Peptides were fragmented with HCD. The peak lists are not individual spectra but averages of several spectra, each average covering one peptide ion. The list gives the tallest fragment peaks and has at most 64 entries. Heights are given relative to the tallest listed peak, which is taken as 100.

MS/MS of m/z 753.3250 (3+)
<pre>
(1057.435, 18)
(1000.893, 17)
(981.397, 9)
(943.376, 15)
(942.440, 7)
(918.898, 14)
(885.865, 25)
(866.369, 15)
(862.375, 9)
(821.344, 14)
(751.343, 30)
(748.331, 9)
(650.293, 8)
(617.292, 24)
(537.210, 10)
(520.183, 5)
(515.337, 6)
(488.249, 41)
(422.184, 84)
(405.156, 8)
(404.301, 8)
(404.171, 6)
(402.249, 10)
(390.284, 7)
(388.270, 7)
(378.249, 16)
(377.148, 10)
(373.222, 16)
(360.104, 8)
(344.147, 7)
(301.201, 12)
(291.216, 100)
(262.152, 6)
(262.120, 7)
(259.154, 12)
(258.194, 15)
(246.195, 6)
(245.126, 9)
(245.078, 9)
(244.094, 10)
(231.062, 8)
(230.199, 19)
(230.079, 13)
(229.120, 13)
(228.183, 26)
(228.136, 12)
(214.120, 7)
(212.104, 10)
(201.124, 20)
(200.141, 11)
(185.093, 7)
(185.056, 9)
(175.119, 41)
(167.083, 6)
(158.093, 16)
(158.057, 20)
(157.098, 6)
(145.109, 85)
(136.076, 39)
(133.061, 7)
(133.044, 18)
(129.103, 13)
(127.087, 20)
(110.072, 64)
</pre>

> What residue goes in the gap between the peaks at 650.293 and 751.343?
Difference 101.050, in line with threonine (T) (residue mass 101.048).

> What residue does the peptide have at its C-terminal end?
R = arginine.

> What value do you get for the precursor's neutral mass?
2256.953 Da, the result of (m/z minus 1.00728) times 3.

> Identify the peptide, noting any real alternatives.
(itraq4)-IDDEMNC(cam)VRDDTLDC(cam)SR (secure, 99%)

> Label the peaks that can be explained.
cleaved tag at 145.109, y3 at 422.184, y1 at 175.119, b3 at 488.249, y6 at 751.343, y14^2 at 885.865, b4 at 617.292, internal LD-28 at 201.124, a1 at 230.199, imm C(cam) at 133.044, y16^2 at 1000.893, y1-17 at 158.093, b2 at 373.222, y15^2 at 943.376, b1 at 258.194, y7 at 866.369, y13^2 at 821.344, b14^2 at 918.898, internal LD at 229.120, y4 at 537.210, y8 at 981.397, internal DE at 245.078, b6 at 862.375, y2-17 at 245.126, b5 at 748.331, internal DDE at 360.104, y3-17 at 405.156, internal DD at 231.062, y5 at 650.293, y2 at 262.152, y3-18 at 404.171, y4-17 at 520.183

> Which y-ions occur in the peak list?
y1, y2, y3, y4, y5, y6, y7, y8, y13, y14, y15 and y16.

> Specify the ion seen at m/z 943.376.
Ion: y15^2. m/z: 943.376. Corresponds to the last 15 residues (DEMNCVRDDTLDCSR), charge 2+.